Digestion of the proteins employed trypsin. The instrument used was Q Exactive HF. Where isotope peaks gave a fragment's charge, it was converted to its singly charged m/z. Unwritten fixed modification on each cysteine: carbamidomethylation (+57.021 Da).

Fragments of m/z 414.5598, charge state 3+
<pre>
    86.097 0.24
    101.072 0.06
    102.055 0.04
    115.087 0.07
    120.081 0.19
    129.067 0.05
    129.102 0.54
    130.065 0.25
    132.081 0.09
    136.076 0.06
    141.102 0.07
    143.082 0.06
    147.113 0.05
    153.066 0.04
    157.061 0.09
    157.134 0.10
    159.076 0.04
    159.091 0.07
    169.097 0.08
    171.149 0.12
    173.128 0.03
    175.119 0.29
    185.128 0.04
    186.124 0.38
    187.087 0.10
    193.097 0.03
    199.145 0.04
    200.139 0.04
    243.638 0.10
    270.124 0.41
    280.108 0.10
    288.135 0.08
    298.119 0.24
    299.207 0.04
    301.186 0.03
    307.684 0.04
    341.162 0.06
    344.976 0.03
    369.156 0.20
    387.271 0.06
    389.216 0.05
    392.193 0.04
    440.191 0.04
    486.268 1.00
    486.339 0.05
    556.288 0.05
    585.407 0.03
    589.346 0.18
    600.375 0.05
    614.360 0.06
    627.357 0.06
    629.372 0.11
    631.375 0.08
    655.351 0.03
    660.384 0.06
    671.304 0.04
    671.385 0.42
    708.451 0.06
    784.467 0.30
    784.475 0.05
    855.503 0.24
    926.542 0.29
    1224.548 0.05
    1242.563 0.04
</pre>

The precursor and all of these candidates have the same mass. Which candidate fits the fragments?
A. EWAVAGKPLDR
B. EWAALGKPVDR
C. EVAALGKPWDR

Candidate B: EWAALGKPVDR.

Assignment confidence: secure
Annotation:
86.097 immonium L/I
102.055 a1
115.087 int. AA-CO
143.082 int. AA
157.134 int. AL-CO
159.091 immonium W
175.119 y1
185.128 int. AL
186.124 int. GK
243.638 y4++
288.135 a2
298.119 b2-H2O
299.207 int. LGK
307.684 y5++
369.156 b3-H2O
389.216 y3
440.191 b4-H2O
486.268 y4
614.360 y5
671.385 y6
784.467 y7
855.503 y8
926.542 y9